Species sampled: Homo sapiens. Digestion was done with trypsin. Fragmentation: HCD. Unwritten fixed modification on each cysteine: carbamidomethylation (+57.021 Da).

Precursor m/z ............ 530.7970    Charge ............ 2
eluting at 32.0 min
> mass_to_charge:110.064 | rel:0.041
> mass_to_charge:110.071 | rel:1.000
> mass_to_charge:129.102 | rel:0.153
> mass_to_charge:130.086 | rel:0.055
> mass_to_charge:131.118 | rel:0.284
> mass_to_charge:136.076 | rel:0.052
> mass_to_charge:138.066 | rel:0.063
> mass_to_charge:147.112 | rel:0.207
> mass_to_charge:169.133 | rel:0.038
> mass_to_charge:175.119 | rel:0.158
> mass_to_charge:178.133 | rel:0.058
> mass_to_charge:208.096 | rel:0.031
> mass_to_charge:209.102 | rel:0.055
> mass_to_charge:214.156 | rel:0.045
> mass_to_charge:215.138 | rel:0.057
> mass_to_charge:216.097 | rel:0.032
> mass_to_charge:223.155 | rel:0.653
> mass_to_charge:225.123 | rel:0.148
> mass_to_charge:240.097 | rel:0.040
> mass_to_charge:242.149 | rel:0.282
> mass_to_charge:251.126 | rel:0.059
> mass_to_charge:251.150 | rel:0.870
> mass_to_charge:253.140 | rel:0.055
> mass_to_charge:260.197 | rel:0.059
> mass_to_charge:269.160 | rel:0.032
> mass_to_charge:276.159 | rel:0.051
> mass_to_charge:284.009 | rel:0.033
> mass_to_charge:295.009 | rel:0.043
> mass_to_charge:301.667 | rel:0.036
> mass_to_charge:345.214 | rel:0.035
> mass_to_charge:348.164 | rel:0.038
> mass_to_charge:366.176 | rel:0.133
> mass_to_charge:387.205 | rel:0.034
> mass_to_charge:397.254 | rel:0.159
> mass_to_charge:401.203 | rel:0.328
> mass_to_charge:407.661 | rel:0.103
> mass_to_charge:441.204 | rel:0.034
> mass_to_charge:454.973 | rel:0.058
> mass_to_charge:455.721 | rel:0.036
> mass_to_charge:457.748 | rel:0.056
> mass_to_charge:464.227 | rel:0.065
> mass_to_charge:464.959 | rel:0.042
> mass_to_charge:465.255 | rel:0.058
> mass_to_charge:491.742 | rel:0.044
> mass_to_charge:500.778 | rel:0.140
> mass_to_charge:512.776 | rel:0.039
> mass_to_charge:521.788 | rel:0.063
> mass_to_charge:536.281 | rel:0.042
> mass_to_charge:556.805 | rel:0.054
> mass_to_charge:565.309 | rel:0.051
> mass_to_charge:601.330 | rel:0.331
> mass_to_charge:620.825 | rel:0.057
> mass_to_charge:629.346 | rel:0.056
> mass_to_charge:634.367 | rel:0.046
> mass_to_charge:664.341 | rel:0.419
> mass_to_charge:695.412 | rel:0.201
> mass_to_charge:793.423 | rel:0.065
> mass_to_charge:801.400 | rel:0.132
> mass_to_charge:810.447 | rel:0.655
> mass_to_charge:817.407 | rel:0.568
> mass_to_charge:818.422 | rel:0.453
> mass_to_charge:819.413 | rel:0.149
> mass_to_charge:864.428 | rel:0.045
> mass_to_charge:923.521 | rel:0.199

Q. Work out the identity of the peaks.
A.
y1 +K 147.112
y2 +L 260.197
y3 +H 397.254
y6 +GLQ 695.412
y7 +N[Deamidated] 810.447
y8 +L 923.521
b2 +HL 251.150
b3 +N[Deamidated] 366.176
b5 +GL 536.281
b6 +Q 664.341
b7 +H 801.400
b7 2+ 401.203
b8 2+ +L 457.748
y1-H2O 129.102
y1-NH3 130.086
y7-NH3 793.423
b3-H2O 348.164
a2 223.155
precursor-H2O 2+ 521.788
internal LQ-CO 214.156
internal LQ 242.149
immonium H 110.071

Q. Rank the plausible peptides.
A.
- HLN[Deamidated]GLQHLK | 99%

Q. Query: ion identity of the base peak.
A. The peak at m/z 110.071 is the ion immonium H, which here means the immonium ion of histidine.

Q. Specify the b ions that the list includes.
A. b2, b3, b5, b6, b7 and b8.

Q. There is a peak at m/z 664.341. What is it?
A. Assignment for m/z 664.341: b6, i.e. the first 6 residues (HLNGLQ), charge 1+.